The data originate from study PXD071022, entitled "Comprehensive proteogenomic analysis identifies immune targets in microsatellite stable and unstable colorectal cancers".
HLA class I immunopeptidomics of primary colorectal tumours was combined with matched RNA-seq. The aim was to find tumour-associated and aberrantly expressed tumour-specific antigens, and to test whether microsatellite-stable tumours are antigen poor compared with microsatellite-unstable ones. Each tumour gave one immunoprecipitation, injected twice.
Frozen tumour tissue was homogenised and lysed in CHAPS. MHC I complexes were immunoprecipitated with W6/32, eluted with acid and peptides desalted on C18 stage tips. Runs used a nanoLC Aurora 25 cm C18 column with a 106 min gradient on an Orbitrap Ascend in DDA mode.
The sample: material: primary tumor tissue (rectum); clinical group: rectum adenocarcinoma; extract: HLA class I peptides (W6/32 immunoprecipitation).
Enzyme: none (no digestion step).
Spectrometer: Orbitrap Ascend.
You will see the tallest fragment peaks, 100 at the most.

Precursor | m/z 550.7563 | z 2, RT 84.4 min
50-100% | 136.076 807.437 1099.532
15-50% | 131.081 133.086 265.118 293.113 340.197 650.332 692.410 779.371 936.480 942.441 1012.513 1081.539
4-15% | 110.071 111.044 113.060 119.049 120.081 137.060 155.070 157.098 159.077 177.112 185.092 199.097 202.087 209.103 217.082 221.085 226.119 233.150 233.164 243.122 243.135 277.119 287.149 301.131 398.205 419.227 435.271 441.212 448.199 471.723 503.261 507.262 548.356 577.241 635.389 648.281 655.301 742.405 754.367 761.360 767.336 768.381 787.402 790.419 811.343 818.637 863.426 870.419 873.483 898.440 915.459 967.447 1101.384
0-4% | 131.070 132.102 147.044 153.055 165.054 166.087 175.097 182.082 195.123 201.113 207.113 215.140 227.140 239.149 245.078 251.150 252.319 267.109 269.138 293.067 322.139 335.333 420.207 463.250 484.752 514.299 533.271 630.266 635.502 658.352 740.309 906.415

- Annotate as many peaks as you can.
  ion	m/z
y1	132.102
y3	340.197
y4	503.261
y5	650.332
y6	779.371
y7	942.441
y7++	471.723
b2	159.077
b3	322.139
y6-H2O	761.360
a2	131.081
int. FYH	448.199
int. EFYH	577.241
imm. H	110.071
imm. F	120.081
imm. Y	136.076

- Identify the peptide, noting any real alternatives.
  1) SAYEFYHAL [99%]
Looks chimeric with: YEDGSIRIF, 2+, precursor 550.27. Ions: y1 166.087, b2 293.113, y3 435.271, y4 548.356, y5 635.389, y6 692.410, y7 807.437, y8 936.480